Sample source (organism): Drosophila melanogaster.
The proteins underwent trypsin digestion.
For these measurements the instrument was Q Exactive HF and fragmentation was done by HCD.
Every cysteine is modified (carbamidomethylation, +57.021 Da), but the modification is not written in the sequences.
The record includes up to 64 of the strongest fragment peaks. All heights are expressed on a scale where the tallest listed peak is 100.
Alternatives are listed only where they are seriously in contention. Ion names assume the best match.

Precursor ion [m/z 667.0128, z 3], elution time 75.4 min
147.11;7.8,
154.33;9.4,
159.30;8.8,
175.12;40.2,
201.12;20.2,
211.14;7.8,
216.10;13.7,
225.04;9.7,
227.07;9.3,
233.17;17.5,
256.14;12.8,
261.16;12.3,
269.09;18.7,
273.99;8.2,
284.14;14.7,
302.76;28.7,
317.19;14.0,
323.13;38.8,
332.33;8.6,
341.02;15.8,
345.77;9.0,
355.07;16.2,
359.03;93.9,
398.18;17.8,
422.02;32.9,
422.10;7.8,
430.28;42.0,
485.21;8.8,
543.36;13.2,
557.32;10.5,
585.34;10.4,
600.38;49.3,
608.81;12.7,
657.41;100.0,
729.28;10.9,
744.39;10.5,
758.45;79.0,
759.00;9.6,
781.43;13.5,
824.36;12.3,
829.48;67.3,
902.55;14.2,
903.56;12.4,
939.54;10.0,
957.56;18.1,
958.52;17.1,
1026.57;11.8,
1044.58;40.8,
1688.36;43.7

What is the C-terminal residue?
Arginine, R.

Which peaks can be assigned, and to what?
y1 175.12, internal SI 201.12, internal SGA 216.10, b2-H2O 227.07, internal PW-CO 256.14, internal PW 284.14, y3 317.19, internal PWN 398.18, y4 430.28, internal PWNS 485.21, y5 543.36, y6 600.38, y7 657.41, b6 729.28, y8 758.45, b7-H2O 824.36, y9 829.48, y11-H2O 939.54, y12-H2O 1026.57, y12 1044.58

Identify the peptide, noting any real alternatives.
EDPWNSIISGAATGGILAAR
Confidence: 0.99
Close rivals: n/a

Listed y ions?
y1, y3, y4, y5, y6, y7, y8, y9 and y12.